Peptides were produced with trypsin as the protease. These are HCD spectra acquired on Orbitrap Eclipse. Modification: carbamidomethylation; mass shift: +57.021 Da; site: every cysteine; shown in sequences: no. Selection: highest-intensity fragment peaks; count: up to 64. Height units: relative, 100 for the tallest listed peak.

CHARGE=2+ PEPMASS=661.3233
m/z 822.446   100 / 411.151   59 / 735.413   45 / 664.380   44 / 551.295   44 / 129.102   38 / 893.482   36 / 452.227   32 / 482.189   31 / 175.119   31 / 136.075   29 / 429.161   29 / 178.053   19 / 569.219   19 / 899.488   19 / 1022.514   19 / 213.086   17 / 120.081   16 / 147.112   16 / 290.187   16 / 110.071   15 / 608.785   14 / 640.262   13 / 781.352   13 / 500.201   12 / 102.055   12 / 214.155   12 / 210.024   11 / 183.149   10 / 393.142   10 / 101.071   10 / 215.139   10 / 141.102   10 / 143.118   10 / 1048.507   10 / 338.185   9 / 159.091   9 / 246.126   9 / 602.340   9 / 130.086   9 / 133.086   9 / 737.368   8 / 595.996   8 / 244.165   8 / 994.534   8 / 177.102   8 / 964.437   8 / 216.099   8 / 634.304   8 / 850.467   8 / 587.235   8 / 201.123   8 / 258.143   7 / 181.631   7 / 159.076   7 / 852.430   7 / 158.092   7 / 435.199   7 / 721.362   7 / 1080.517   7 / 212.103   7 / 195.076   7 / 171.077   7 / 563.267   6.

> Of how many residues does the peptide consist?
The peptide has 12 residues.

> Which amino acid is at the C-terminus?
R, that is, arginine.

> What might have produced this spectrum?
1. [-17.0265]-QSETASALVNYR - 0.99

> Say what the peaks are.
  101.071 Q immonium
  102.055 E immonium
  136.075 Y immonium
  158.092 y(1)-NH3
  159.076 int AS
  171.077 a(2)
  175.119 y(1)
  338.185 y(2)
  411.151 b(4)-H2O
  429.161 b(4)
  435.199 y(3)-NH3
  452.227 y(3)
  482.189 b(5)-H2O
  500.201 b(5)
  551.295 y(4)
  569.219 b(6)-H2O
  587.235 b(6)
  640.262 b(7)-H2O
  664.380 y(5)
  735.413 y(6)
  822.446 y(7)
  893.482 y(8)
  994.534 y(9)

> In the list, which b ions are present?
b4, b5 and b6.

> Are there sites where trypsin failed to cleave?
None present.

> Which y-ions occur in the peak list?
y1, y2, y3, y4, y5, y6, y7, y8 and y9.